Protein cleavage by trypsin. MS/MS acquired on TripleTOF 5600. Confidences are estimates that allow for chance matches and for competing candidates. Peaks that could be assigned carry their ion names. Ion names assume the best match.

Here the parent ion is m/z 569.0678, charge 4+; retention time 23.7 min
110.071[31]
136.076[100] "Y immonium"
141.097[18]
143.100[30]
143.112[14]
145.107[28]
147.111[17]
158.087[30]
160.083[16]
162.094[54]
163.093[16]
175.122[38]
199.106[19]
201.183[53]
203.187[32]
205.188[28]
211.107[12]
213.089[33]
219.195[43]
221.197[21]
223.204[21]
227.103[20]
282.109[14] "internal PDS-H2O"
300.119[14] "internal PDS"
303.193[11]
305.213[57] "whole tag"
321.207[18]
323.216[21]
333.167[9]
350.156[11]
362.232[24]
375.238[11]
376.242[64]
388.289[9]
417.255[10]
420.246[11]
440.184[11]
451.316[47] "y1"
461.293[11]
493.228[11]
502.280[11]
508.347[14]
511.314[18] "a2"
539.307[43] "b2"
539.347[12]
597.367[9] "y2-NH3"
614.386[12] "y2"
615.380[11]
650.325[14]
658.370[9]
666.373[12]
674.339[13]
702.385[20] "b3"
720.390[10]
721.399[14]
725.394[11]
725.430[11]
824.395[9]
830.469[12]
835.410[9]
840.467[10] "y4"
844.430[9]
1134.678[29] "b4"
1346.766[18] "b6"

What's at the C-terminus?
Lysine, K.

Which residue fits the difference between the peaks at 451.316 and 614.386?
Here the gap is 163.070, a match for tyrosine (Y) with its residue mass of 163.063.

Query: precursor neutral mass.
By the relation M = (m/z − 1.00728) × 4, M is 2272.242 Da.

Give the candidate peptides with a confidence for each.
[+304.2054]-AYYK[+304.2054]PDSPEYK[+304.2054], very high, 99%

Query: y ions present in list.
y1, y2 and y4.